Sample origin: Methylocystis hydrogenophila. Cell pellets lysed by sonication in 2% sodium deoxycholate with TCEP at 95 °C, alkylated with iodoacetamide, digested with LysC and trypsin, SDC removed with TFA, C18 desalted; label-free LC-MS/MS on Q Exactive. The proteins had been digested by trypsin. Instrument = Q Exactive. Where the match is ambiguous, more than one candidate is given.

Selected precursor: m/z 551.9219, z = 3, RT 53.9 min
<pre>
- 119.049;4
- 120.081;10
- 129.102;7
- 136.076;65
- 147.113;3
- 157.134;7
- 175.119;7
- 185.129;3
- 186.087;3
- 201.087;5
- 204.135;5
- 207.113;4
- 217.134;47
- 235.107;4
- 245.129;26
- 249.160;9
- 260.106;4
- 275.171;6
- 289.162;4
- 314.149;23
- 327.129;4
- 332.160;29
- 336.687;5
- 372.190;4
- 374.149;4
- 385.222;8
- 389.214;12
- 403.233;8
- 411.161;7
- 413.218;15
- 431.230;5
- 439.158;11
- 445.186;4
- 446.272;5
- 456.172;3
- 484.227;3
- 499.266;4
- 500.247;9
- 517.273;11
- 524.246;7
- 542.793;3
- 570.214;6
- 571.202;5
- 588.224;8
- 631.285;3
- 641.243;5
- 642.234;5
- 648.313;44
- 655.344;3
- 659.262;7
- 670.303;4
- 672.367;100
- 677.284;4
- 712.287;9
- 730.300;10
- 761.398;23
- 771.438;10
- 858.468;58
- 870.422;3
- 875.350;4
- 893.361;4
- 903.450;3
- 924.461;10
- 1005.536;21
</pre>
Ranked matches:
  QGSAEDAAYIMQNAGK, high, 99%
Modified residues: none
Molecular formula: C68H108N20O26S
Cleavages seen: 11 of 15
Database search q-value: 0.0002
Precursor neutral mass: 1652.744 Da
Order not shown by the fragments: Q1-G2, S3-D6
Interpreted peaks: [(129.102, "y1-H2O"), (136.076, "Y immonium"), (147.113, "y1"), (186.087, "b2"), (204.135, "y2"), (275.171, "y3"), (327.129, "b4-NH3"), (372.190, "y4-NH3"), (374.149, "internal-MQN"), (389.214, "y4"), (445.186, "internal-MQNA"), (456.172, "b5-NH3"), (500.247, "y5-NH3"), (517.273, "y5"), (570.214, "b6-H2O"), (571.202, "b6-NH3"), (588.224, "b6"), (631.285, "y6-NH3"), (642.234, "b7-NH3"), (648.313, "y6"), (659.262, "b7"), (712.287, "b8-H2O"), (730.300, "b8"), (761.398, "y7"), (875.350, "b9-H2O"), (893.361, "b9"), (924.461, "y8")]